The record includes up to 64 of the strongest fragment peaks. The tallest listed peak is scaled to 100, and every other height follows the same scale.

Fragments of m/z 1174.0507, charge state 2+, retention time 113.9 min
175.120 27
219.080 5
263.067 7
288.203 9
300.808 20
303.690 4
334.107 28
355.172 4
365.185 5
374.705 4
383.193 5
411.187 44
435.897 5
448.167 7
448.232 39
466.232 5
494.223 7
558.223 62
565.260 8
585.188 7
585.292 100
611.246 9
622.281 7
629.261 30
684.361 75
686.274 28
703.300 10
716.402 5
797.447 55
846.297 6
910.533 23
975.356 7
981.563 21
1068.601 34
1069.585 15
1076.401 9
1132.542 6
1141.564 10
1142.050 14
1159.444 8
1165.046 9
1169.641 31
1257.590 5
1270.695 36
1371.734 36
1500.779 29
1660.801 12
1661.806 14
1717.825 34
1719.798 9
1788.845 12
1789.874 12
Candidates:
  QIADMAGC(cam)ETTTSAIIVHC(cam)LR - 90%
Mods: carbamidomethylation on C8 and carbamidomethylation on C19; Chemical formula: C96H163N29O33S3; Share of listed intensity explained: 63%; Cleavages seen: 16 of 20; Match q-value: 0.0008; Source protein: Liver carboxylesterase 1F (Ces1f, Q64573); Protein positions: 266-286
Identified fragments:
175.120 27 y1
219.080 5 ?
263.067 7 ?
288.203 9 y2
300.808 20 ?
303.690 4 ?
334.107 28 ?
355.172 4 ?
365.185 5 ?
374.705 4 ?
383.193 5 ?
411.187 44 b4-NH3
435.897 5 ?
448.167 7 ?
448.232 39 y3
466.232 5 ?
494.223 7 ?
558.223 62 ?
565.260 8 ?
585.188 7 ?
585.292 100 y4
611.246 9 ?
622.281 7 ?
629.261 30 ?
684.361 75 y5
686.274 28 ?
703.300 10 ?
716.402 5 ?
797.447 55 y6
846.297 6 ?
910.533 23 y7
975.356 7 ?
981.563 21 y8
1068.601 34 y9
1069.585 15 ?
1076.401 9 ?
1132.542 6 ?
1141.564 10 ?
1142.050 14 ?
1159.444 8 ?
1165.046 9 prec-H2O^2
1169.641 31 y10
1257.590 5 ?
1270.695 36 y11
1371.734 36 y12
1500.779 29 y13
1660.801 12 y14
1661.806 14 y14 isotope
1717.825 34 y15
1719.798 9 ?
1788.845 12 y16
1789.874 12 ?

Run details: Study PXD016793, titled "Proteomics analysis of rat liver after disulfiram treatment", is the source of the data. The analysed material came from Rattus norvegicus. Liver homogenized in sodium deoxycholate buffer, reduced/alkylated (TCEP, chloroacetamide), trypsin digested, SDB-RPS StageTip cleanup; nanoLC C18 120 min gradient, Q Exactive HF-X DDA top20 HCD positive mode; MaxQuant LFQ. Experimental condition: strain: Sprague-Dawley; material: liver; treatment: disulfiram; dose: 100 mg/kg body weight; medium: standard diet; time: 12 weeks. For digestion, trypsin was used. Tandem mass spectra were obtained by HCD.